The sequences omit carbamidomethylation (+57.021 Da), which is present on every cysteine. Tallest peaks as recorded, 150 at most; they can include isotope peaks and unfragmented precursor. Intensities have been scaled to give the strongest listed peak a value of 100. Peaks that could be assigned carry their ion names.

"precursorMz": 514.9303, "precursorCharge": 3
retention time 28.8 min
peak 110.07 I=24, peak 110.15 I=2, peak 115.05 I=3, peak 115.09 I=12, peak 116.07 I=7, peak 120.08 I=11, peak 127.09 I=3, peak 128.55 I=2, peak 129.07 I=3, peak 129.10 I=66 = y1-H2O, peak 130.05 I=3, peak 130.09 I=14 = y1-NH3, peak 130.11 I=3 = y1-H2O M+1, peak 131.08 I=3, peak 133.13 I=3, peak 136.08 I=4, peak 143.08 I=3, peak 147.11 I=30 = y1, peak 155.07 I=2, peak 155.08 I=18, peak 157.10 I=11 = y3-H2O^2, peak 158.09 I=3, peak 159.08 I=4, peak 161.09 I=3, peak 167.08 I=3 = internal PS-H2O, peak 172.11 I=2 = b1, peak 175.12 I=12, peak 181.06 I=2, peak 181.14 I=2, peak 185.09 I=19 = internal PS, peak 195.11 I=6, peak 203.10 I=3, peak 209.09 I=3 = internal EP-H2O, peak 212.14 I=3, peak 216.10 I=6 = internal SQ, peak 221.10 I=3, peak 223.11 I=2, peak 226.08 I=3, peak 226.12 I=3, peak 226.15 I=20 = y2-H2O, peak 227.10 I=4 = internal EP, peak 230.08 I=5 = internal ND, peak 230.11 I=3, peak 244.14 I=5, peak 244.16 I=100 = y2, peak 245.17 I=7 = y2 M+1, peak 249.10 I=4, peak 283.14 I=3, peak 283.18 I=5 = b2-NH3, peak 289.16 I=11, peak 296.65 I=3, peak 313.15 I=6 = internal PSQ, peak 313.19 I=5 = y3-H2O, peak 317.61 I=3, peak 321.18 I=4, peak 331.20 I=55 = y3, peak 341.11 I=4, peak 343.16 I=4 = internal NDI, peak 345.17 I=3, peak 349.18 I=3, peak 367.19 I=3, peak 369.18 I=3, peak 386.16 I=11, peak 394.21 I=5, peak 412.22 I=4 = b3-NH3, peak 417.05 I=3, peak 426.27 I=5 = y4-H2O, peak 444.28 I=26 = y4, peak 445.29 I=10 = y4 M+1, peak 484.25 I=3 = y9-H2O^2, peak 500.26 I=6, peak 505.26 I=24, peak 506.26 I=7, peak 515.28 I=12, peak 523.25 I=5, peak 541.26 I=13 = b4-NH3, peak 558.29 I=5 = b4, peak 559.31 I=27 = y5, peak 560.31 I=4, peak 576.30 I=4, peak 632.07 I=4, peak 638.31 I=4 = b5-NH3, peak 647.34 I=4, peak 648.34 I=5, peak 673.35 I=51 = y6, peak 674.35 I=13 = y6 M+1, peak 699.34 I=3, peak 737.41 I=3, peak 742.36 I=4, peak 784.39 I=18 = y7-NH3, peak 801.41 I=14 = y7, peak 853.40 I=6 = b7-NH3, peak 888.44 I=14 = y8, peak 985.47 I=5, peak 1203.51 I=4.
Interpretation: [+43.0058]-KKEEPSQNDISPK
Confidence: 99%
Elemental formula: C64H107N19O25
Monoisotopic mass: 1541.7686 Da
Intensity explained: 65%
Source protein: Nucleolar RNA helicase 2 (DDX21, Q9NR30)
Position in protein: 79-91
Taxon: Homo sapiens
Observed mass: 1541.769 Da
Order not fixed by the main ion series: K2-E4

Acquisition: The material is from Homo sapiens. Digestion enzyme: trypsin. The method of fragmentation was HCD.